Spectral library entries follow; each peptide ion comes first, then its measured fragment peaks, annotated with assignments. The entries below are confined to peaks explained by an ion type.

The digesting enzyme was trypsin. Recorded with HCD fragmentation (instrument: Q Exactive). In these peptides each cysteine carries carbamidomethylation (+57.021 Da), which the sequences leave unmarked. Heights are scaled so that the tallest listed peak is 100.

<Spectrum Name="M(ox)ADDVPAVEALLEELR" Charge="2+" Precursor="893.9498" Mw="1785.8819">
<mz>155.082 175.119 191.085 219.080 288.203 334.106 385.136 401.166 417.247 431.121 449.133 484.203 520.207 530.191 546.289 548.202 620.351 659.372 772.457 843.495 972.536 1071.606 1142.643 1239.695 1338.763 1453.784 1568.818</mz>
<int>2 3 7 12 3 8 4 4 2 3 38 7 21 4 3 18 4 4 2 5 9 4 4 100 4 3 3</int>
<annotation>"b2-CH4SO" "y1" "a2" "b2" "y2" "b3" "b4-CH4SO" "internal-ADDV" "y3" "b4-H2O" "b4" "b5-CH4SO" "a5" "b5-H2O" "y4" "b5" "y11^2" "y5" "y6" "y7" "y8" "y9" "y10" "y11" "y12" "y13" "y14"</annotation>
</Spectrum>
Chance of being right: 0.99